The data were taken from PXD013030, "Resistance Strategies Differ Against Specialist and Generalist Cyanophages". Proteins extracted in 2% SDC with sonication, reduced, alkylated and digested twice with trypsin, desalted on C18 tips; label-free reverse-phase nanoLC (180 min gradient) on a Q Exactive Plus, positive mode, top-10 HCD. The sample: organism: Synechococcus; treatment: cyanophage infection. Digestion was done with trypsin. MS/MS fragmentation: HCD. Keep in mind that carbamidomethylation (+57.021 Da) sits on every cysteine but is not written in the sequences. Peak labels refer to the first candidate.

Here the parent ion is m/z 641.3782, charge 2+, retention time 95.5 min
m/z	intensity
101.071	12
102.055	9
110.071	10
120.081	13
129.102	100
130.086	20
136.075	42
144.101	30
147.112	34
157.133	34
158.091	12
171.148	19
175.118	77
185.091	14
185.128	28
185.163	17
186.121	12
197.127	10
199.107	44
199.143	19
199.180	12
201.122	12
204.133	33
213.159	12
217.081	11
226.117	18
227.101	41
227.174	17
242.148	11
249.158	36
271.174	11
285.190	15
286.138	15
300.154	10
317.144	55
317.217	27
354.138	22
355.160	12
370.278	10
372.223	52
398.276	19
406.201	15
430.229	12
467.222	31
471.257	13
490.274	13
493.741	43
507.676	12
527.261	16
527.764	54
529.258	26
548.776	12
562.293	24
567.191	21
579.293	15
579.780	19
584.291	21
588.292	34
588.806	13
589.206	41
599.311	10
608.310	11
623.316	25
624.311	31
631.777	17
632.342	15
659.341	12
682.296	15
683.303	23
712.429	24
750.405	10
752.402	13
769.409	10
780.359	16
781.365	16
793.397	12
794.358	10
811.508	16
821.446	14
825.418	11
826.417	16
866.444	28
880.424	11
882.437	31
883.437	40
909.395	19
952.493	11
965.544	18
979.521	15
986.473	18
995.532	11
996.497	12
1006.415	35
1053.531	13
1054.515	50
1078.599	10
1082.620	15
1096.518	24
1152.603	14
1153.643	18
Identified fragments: 147.11 [y1 +K], 204.13 [y2 +G], 317.22 [y3 +L], 712.43 [y8], 811.51 [y9 +V], 1082.62 [y12 +GDV], 1153.64 [y13 +A], 471.26 [b5], 769.41 [b9], 965.54 [b11 +PV], 1078.60 [b12 +L], 129.10 [y1-H2O], 130.09 [y1-NH3], 186.12 [y2-H2O], 398.28 [y4-H2O], 355.16 [b4-NH3], 752.40 [b9-NH3]
Proposed peptides:
- KAGDVVAAGPVLGK 0.90
PTMs: none
Monoisotopic mass: 1280.7452 Da
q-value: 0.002
Precursor neutral mass: 1280.742 Da
Order taken from the database: G3-V5, A7-G9, P10-V11